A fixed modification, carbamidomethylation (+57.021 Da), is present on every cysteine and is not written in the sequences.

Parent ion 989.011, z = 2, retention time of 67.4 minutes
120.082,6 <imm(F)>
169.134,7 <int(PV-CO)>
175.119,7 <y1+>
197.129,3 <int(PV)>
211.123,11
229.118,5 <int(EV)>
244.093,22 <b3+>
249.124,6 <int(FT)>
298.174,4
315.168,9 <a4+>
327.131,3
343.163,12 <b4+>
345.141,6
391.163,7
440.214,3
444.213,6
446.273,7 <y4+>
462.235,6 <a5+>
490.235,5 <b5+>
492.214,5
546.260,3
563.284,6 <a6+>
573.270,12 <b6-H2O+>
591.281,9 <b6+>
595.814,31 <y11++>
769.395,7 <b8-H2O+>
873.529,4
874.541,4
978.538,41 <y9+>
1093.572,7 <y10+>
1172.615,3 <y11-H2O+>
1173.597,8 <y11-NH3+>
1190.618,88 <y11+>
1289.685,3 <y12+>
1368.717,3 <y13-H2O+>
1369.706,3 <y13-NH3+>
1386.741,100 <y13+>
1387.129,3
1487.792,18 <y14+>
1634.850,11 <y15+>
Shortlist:
- GGEVFTPVPN(deam)GTFLNGITR | very likely
Share of listed intensity explained: 88% | Cleavages seen: 10 of 18 | Organism: Brucella abortus

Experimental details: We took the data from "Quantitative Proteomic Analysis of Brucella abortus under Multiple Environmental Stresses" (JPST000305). The specimen is from Brucella abortus. Conditions of this sample: strain: 104-M; material: cells. Digestion enzyme: trypsin. Instrument of acquisition: Q Exactive.